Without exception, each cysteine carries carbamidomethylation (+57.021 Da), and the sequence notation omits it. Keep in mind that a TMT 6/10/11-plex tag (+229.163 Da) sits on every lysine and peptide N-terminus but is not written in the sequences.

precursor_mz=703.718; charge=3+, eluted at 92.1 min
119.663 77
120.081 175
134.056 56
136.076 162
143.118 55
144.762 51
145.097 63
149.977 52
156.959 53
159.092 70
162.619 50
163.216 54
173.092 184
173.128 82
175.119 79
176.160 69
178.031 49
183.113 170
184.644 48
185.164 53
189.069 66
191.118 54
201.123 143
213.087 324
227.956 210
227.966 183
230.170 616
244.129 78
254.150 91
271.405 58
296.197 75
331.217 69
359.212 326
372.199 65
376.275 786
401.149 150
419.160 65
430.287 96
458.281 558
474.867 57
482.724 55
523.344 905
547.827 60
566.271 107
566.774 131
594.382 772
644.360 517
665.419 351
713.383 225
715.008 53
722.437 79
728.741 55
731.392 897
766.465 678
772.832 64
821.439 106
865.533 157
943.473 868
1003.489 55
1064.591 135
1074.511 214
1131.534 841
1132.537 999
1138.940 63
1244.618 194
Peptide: EVWSPDMGLVTAAFK
Reliability: almost certain, 99%
Runners-up: none
Molecular formula: C92[13C]8H155N19[15N]2O26S
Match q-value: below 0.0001
Order taken from the database: P5-D6
Labelled peaks: 1132.537 b8 13C, 523.344 y2, 731.392 b4, 943.473 b6, 1131.534 b8, 376.275 y1, 594.382 y3, 766.465 y5, 230.170 tag ion, 458.281 b2, 644.360 b3, 665.419 y4, 359.212 b1, 213.087 internal PD, 713.383 b4-H2O, 1074.511 b7, 1244.618 b9, 173.092 internal TA, 120.081 imm F, 183.113 internal VT-H2O, 865.533 y6, 401.149 internal PDMG, 201.123 internal VT, 430.287 a2, 173.128 internal VT-CO, 244.129 internal TAA, 159.092 imm W, 331.217 a1, 189.069 internal MG, 145.097 internal TA-CO

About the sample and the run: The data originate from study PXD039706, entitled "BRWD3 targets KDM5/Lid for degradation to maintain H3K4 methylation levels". The sample was sourced from Drosophila melanogaster. Enzyme: trypsin. The measurements used Orbitrap Fusion as the mass spectrometer and HCD for fragmentation.